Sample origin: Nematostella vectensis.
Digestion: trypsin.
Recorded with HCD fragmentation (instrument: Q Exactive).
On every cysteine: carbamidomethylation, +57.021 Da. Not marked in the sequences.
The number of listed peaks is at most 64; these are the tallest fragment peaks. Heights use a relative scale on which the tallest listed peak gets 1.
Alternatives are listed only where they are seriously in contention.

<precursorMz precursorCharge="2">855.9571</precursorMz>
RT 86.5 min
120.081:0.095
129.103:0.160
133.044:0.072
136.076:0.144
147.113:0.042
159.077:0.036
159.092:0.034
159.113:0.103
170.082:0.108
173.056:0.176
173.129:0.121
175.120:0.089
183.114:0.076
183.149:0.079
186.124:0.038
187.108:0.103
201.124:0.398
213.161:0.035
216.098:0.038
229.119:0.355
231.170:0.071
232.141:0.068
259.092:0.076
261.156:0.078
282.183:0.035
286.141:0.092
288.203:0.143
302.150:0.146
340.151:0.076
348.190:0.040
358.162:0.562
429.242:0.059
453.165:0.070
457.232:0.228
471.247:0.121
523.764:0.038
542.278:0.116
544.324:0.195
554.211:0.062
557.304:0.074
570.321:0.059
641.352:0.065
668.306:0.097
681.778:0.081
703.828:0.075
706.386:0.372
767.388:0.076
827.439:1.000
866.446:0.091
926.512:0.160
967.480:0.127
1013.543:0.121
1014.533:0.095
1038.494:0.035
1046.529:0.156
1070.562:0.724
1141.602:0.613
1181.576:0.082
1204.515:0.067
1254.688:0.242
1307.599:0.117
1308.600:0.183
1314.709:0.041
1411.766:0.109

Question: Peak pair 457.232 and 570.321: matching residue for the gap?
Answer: The two peaks differ by 113.089; this matches leucine or isoleucine (L/I), residue mass 113.084.

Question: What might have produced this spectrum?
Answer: VEEVLAGSVPADNVVGR
Confidence in the match: near certain, 99%

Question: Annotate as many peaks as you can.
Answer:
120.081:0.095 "unknown"
129.103:0.160 "unknown"
133.044:0.072 "unknown"
136.076:0.144 "unknown"
147.113:0.042 "unknown"
159.077:0.036 "unknown"
159.092:0.034 "unknown"
159.113:0.103 "int. SV-CO"
170.082:0.108 "unknown"
173.056:0.176 "unknown"
173.129:0.121 "unknown"
175.120:0.089 "y1"
183.114:0.076 "unknown"
183.149:0.079 "unknown"
186.124:0.038 "unknown"
187.108:0.103 "int. SV"
201.124:0.398 "a2"
213.161:0.035 "int. VL"
216.098:0.038 "int. AGS"
229.119:0.355 "b2"
231.170:0.071 "unknown"
232.141:0.068 "y2"
259.092:0.076 "int. EE"
261.156:0.078 "unknown"
282.183:0.035 "unknown"
286.141:0.092 "unknown"
288.203:0.143 "unknown"
302.150:0.146 "unknown"
340.151:0.076 "b3-H2O"
348.190:0.040 "unknown"
358.162:0.562 "b3"
429.242:0.059 "unknown"
453.165:0.070 "unknown"
457.232:0.228 "b4"
471.247:0.121 "int. EEVL"
523.764:0.038 "unknown"
542.278:0.116 "unknown"
544.324:0.195 "y5"
554.211:0.062 "unknown"
557.304:0.074 "unknown"
570.321:0.059 "b5"
641.352:0.065 "b6"
668.306:0.097 "unknown"
681.778:0.081 "unknown"
703.828:0.075 "unknown"
706.386:0.372 "unknown"
767.388:0.076 "unknown"
827.439:1.000 "y8"
866.446:0.091 "unknown"
926.512:0.160 "y9"
967.480:0.127 "unknown"
1013.543:0.121 "y10"
1014.533:0.095 "unknown"
1038.494:0.035 "unknown"
1046.529:0.156 "unknown"
1070.562:0.724 "y11"
1141.602:0.613 "y12"
1181.576:0.082 "unknown"
1204.515:0.067 "unknown"
1254.688:0.242 "y13"
1307.599:0.117 "unknown"
1308.600:0.183 "unknown"
1314.709:0.041 "unknown"
1411.766:0.109 "unknown"

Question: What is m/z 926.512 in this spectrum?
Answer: That's y9 at m/z 926.512, in other words the last 9 residues (VPADNVVGR), charge 1+.